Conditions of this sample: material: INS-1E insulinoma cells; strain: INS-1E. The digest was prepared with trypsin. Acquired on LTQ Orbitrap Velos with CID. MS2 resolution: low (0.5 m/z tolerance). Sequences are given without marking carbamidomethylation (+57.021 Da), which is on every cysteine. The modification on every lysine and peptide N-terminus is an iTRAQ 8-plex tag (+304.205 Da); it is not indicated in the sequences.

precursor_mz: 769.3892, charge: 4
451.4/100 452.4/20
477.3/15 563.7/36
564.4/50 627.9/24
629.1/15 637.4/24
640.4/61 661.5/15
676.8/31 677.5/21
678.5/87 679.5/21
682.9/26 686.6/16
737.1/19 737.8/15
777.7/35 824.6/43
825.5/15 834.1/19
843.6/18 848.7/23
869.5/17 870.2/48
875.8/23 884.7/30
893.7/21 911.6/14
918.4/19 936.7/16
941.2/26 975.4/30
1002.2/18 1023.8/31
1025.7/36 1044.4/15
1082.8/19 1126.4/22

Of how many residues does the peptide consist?
It has 22 residues.

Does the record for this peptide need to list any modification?
Yes, this peptide has oxidation on M16.

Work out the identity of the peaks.
451.4 y1+ | 564.4 y2+ | 678.5 y3+ | 777.7 y4+ | 848.7 y5+ | 975.4 y14++ | 1025.7 y15++ | 1082.8 y16++ | 1126.4 y17++ | 477.3 b2+ | 640.4 b3+ | 824.6 b5+ | 911.6 b6+ | 661.5 y3-NH3+ | 1023.8 b16-H2O++ | 452.4 y1+ M+1 | 679.5 y3+ M+1 | 825.5 b5+ M+1

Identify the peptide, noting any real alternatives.
GDYIASNTDECTATLM[Oxidation]YAVNLK [very high, 99%]

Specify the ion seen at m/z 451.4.
The ion observed at m/z 451.4 is y1+. It represents the last residue (K), charge 1+.

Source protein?
Endosome-lysosome associated apoptosis and autophagy regulator 1 (Elapor1, F1MAB2, Rattus norvegicus), residues 163 to 184 (not unique: other genes encoding it, 1).